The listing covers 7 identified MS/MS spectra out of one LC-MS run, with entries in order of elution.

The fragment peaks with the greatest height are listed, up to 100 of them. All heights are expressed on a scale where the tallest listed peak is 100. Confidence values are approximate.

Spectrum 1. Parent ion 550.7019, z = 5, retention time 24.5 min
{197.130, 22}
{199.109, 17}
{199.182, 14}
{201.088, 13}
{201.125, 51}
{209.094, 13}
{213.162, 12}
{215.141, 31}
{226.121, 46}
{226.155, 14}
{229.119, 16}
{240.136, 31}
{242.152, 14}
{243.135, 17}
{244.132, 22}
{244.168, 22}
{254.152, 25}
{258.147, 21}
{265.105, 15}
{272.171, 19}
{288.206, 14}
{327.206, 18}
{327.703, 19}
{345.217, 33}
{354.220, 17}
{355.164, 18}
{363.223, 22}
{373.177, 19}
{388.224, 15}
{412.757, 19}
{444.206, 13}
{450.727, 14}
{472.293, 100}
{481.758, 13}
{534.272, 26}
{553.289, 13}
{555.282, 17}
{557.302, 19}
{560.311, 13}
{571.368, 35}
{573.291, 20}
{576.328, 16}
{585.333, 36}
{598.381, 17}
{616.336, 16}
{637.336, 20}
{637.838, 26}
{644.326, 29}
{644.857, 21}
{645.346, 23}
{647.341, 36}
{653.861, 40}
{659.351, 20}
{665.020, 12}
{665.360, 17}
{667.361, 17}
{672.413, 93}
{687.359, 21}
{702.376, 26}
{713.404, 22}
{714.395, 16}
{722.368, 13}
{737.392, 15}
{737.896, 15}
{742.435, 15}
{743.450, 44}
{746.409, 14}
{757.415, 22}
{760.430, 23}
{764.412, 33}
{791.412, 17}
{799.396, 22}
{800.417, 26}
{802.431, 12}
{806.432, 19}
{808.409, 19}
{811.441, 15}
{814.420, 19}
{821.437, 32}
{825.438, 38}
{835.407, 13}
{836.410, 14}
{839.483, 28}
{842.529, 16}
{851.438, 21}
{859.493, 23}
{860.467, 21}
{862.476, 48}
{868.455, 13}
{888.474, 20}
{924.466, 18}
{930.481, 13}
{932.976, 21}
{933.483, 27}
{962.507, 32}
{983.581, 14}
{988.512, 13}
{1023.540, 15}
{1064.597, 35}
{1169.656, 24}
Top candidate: SLDKEAIKEDNSIHWERPQKPTK
Confidence in the match: 0.90
Next best: n/a
Fragment annotation:
201.125 b2
327.206 y3-18
345.217 y3
354.220 internal PQK
355.164 internal DKE-18
373.177 internal DKE
555.282 b5-18
573.291 b5
576.328 y9-18^2
585.333 y9^2
616.336 a6
644.326 b6
644.857 y10-18^2
645.346 y10-17^2
653.861 y10^2
665.020 y16^3
665.360 y16^3 isotope
757.415 b7
802.431 y13-17^2
868.455 y14^2
924.466 y15-17^2
932.976 y15^2
933.483 y15^2 isotope
983.581 y8
988.512 y16-17^2
1169.656 y9

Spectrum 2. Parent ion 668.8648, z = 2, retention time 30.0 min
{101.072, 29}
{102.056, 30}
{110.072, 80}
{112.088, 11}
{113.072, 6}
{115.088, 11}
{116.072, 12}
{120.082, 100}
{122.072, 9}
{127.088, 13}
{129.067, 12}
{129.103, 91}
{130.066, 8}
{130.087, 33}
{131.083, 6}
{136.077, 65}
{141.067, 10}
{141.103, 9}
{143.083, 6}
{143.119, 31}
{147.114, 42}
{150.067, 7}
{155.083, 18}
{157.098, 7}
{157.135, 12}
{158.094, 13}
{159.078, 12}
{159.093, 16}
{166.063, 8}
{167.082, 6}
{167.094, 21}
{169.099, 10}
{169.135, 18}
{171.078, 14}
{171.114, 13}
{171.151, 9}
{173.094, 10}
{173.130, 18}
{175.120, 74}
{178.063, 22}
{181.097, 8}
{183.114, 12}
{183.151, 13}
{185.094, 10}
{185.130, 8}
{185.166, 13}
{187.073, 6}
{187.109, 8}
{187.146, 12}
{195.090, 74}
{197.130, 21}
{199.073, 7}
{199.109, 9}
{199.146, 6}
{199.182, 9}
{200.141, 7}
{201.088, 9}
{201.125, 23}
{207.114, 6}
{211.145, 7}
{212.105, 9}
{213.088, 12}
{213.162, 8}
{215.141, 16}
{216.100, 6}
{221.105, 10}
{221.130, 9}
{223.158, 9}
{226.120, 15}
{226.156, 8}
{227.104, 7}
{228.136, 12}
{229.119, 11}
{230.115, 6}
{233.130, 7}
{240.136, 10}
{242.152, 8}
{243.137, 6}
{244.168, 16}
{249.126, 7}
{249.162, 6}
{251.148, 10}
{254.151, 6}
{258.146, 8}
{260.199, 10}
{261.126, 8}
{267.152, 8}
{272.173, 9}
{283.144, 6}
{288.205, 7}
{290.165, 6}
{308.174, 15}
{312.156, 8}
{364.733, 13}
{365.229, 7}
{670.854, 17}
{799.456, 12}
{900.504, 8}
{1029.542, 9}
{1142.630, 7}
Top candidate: GHLETPVWIER
Confidence in the match: 0.99
Next best: n/a
Fragment annotation:
102.056 Imm-E
110.072 Imm-H
112.088 Imm-R-17
158.094 y1-17
159.093 Imm-W
167.094 a2
175.120 y1
195.090 b2
290.165 b3-18
308.174 b3
799.456 y6
900.504 y7
1029.542 y8
1142.630 y9

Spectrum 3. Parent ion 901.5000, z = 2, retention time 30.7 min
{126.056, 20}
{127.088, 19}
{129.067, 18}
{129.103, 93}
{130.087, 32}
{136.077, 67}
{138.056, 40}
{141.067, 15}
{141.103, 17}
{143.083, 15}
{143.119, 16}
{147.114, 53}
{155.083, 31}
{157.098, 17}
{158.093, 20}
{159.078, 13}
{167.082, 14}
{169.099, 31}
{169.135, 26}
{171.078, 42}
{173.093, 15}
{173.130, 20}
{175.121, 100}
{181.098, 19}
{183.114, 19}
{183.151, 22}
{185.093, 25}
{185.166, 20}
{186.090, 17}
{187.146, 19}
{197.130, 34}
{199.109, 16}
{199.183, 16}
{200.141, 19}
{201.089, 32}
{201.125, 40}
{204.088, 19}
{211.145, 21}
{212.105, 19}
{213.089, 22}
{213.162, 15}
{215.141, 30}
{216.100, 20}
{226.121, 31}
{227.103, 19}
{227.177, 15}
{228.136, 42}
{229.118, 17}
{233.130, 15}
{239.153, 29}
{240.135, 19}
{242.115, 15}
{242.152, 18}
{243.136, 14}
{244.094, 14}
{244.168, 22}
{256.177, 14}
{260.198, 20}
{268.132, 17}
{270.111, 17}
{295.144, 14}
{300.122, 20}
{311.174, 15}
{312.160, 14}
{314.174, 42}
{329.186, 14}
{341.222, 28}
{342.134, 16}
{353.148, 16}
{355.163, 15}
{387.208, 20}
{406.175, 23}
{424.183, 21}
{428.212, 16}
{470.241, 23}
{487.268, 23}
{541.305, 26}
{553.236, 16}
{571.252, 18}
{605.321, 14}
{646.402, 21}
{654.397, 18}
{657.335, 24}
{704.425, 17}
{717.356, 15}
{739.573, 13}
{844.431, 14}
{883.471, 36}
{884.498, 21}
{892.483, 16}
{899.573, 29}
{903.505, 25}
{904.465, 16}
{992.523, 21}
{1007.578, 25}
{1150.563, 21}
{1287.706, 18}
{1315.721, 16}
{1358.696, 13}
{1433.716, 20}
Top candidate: VRLPSVGFSETAAPGSAR
Confidence in the match: 0.90
Next best: n/a
Fragment annotation:
158.093 y1-17
175.121 y1
239.153 b2-17
256.177 b2
470.241 y5-17
487.268 y5
717.356 y15^2
892.483 parent-18^2
1150.563 y12
1315.721 b13
1433.716 y15

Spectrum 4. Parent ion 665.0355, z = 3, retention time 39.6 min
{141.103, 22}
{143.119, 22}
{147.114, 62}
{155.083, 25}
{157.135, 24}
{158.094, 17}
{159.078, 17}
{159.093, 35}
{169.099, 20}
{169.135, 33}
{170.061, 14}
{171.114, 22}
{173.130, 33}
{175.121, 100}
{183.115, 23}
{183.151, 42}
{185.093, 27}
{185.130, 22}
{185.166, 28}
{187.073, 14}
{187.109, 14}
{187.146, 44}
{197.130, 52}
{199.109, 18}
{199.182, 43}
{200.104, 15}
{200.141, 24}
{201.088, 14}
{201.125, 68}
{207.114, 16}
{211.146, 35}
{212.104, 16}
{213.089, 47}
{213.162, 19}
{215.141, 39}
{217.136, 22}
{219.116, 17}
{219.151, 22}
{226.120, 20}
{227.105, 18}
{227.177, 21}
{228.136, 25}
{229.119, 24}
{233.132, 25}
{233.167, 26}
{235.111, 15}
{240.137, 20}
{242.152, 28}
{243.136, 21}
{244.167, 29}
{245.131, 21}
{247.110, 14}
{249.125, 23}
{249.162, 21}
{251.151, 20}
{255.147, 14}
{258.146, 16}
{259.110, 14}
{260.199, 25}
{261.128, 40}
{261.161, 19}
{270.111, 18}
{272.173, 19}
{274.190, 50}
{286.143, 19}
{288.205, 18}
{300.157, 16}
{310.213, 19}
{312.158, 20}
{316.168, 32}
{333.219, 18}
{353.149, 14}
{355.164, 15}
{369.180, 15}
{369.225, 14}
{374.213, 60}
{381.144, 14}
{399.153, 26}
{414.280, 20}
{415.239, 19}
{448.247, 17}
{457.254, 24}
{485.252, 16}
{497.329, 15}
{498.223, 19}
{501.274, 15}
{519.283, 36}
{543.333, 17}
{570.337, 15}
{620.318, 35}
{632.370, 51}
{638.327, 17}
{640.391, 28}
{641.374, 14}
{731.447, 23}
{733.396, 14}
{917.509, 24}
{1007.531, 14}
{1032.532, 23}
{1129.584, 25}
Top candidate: M(ox)LIYTILPDGEVIADSVK
Confidence in the match: 0.99
Next best: n/a
Fragment annotation:
147.114 y1
197.130 b2-64
233.132 a2
261.128 b2
333.219 y3
374.213 b3
448.247 y4
501.274 y5-18
519.283 y5
620.318 b5-18
632.370 y6
638.327 b5
731.447 y7
733.396 b6-18
917.509 y9
1032.532 y10
1129.584 y11

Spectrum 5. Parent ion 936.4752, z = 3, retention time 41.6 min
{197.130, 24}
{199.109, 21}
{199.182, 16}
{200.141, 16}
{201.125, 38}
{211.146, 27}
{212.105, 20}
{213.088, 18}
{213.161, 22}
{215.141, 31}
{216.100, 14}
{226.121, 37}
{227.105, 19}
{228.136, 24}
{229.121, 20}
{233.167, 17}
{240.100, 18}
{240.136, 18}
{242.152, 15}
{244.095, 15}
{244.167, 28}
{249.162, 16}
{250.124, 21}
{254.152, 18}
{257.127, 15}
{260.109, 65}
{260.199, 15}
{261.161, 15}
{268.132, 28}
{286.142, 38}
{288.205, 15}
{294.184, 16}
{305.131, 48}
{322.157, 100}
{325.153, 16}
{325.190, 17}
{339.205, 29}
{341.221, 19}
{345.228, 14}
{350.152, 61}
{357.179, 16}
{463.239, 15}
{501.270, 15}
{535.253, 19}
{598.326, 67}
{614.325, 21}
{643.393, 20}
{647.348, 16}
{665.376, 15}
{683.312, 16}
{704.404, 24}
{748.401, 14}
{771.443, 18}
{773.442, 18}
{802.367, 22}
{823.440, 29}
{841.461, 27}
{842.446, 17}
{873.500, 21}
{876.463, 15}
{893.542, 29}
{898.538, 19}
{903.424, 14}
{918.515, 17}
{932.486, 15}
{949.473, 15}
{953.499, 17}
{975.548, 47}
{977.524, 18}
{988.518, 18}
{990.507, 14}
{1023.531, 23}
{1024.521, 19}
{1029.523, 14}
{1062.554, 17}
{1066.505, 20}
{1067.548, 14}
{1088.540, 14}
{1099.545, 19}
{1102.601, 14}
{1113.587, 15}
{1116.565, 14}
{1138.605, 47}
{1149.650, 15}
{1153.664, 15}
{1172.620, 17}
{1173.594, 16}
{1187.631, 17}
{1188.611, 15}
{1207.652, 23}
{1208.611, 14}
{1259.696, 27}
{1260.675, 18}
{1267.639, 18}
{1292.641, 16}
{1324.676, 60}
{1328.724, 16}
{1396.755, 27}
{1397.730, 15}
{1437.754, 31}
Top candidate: WYLFGMGNEVDVHSALFHGQALTSK
Confidence in the match: 0.90
Next best: n/a
Fragment annotation:
322.157 a2
350.152 b2
463.239 b3
704.404 y7
748.401 y14^2
823.440 y8-18
841.461 y8
988.518 y9
1099.545 y21^2
1172.620 y11
1259.696 y12
1396.755 y13

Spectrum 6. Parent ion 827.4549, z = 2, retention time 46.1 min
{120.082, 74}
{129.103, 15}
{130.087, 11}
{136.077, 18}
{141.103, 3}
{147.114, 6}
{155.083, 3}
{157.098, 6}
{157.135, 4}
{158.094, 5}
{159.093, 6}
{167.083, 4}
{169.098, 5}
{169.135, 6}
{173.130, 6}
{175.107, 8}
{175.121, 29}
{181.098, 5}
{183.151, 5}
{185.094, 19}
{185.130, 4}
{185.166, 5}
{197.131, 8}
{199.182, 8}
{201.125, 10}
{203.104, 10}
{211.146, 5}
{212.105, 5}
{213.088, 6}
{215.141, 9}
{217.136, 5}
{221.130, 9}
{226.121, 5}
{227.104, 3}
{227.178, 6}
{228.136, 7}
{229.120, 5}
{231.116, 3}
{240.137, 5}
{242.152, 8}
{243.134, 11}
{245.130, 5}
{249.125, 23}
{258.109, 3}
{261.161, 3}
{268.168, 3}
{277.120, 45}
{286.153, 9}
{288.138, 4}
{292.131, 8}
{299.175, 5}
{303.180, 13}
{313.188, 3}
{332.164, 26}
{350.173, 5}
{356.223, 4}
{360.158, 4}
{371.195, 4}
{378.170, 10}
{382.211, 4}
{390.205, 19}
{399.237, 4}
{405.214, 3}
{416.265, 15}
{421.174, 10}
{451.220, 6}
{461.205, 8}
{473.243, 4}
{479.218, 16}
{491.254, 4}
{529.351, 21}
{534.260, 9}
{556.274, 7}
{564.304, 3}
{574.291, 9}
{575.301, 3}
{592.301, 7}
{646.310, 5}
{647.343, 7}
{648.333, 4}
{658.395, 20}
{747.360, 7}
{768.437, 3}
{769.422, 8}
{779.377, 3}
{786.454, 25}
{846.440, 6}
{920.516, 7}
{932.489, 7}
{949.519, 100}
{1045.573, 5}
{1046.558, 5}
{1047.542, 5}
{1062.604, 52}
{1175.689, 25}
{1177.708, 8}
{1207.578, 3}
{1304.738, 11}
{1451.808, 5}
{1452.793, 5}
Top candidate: TTFELIYQELLQR
Confidence in the match: 0.99
Next best: n/a
Fragment annotation:
120.082 Imm-F
136.077 Imm-Y
158.094 y1-17
175.107 a2
175.121 y1
185.094 b2-18
199.182 internal LI-28
203.104 b2
215.141 internal EL-28
221.130 internal TF-28
227.178 internal LI
231.116 internal TF-18
242.152 internal LQ
243.134 internal EL
249.125 internal TF
258.109 internal QE
277.120 internal FE
286.153 y2-17
292.131 internal YQ
303.180 y2
332.164 b3-18
350.173 b3
356.223 internal ELI
360.158 internal TFE-18
371.195 internal QEL
378.170 internal TFE
390.205 internal FEL
399.237 y3-17
405.214 internal IYQ
416.265 y3
421.174 internal YQE
451.220 a4
461.205 b4-18
479.218 b4
491.254 internal TFEL
529.351 y4
534.260 internal IYQE
564.304 a5
574.291 b5-18
592.301 b5
658.395 y5
768.437 y6-18
769.422 y6-17
786.454 y6
932.489 y7-17
949.519 y7
1045.573 y8-17
1062.604 y8
1175.689 y9
1304.738 y10
1451.808 y11

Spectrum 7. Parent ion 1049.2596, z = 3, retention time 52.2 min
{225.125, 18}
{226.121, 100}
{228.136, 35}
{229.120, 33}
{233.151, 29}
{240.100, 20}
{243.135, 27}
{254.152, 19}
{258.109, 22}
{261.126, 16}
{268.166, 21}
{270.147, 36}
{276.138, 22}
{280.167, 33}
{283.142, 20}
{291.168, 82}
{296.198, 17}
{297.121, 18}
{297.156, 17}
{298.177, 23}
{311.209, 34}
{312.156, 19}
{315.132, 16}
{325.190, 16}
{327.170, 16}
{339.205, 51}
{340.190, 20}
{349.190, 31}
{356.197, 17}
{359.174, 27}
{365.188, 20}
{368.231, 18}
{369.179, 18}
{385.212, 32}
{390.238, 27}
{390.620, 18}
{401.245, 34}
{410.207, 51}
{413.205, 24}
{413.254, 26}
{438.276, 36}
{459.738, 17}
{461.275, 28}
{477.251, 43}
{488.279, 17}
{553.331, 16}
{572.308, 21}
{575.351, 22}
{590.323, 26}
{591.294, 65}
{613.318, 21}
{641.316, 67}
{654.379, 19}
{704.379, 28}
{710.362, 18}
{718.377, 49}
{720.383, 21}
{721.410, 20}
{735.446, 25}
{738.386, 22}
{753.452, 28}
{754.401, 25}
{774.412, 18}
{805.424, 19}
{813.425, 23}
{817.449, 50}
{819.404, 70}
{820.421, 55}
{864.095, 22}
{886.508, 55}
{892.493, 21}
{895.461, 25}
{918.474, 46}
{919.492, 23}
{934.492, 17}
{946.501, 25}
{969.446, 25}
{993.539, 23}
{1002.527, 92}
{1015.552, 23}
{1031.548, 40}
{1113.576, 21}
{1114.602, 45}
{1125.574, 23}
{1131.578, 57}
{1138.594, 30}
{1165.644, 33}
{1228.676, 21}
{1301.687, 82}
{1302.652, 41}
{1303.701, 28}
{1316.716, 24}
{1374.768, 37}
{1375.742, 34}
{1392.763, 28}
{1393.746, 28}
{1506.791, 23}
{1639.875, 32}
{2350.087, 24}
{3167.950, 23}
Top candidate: VGVPSLSLPSVELDLPGALGLEGQVQEAVSGK
Confidence in the match: 0.90
Next best: n/a
Fragment annotation:
226.121 internal PGA
254.152 internal GVP
268.166 internal LPG
280.167 internal PSL-18
291.168 y3
297.121 internal EGQ-18
298.177 internal PSL
315.132 internal EGQ
339.205 internal LPGA
356.197 internal QVQ
385.212 internal PSLS
390.238 y4
401.245 internal SLSL
413.205 internal PSVE
461.275 y5
553.331 b6
572.308 y6-18
590.323 y6
641.316 internal PSVELD
718.377 y7
735.446 b8-18
753.452 b8
817.449 y8
820.421 y17^2
934.492 y19^2
1002.527 y10
1113.576 y11-18
1131.578 y11
1165.644 b12
1301.687 y13
1375.742 b14-18
1393.746 b14
1639.875 y17

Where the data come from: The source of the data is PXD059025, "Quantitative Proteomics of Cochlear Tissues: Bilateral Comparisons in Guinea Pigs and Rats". Species listed for the study: Rattus norvegicus and Cavia porcellus. Sample conditions: run type: fraction series; material: cochlea (whole tissue); health: healthy; extract: SDS-PAGE in-gel trypsin digest; fraction: gel slice 2. The sample was digested using trypsin. Instrument and fragmentation method: Q Exactive, HCD.